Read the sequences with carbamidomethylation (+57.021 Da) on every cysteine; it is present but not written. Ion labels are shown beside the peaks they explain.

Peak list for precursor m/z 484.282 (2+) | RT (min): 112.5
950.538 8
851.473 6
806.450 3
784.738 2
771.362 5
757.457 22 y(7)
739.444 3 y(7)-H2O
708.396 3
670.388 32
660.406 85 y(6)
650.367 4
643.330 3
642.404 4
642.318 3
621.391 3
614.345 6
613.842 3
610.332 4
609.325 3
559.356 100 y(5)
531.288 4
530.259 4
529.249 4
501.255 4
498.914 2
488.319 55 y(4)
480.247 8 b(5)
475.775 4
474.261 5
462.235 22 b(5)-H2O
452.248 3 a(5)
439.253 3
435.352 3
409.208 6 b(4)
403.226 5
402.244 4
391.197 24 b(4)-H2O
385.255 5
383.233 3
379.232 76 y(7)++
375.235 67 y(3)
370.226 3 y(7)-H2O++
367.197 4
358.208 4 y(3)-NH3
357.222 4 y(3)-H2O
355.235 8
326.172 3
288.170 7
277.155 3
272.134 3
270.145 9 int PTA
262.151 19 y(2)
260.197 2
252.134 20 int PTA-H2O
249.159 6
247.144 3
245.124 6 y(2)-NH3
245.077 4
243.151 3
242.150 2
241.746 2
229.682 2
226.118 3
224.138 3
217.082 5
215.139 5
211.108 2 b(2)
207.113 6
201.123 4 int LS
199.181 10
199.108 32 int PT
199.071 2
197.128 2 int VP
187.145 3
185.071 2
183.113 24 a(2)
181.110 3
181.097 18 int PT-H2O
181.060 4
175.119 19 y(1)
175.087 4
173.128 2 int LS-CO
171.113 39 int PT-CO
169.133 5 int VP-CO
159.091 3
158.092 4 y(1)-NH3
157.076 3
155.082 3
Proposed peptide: [Gln->pyro-Glu]-QVPTAILSR - 0.99
Mods: cyclisation to pyroglutamate on the N-terminus
Explained intensity: 73%
Cleavages seen: 7 of 8
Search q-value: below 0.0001
Source protein: Molybdopterin adenylyltransferase (mog, O66472)
Measured neutral mass: 966.549 Da

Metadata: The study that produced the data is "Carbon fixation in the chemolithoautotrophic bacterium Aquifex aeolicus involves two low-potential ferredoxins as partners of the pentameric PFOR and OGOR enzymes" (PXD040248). The sample was taken from Aquifex aeolicus. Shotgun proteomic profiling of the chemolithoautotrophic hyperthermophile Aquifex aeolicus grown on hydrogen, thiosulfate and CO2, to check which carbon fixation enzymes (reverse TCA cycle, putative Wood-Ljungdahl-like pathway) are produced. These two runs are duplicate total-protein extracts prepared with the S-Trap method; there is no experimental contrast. Sample conditions: strain: VF5; material: cells; medium: SME mineral medium with thiosulfate under H2/CO2; time: late exponential phase; extract: total protein extract (5% SDS), S-Trap digestion. Digestion of the proteins employed trypsin. The peptide ions were fragmented by HCD; the mass spectrometer was Q Exactive.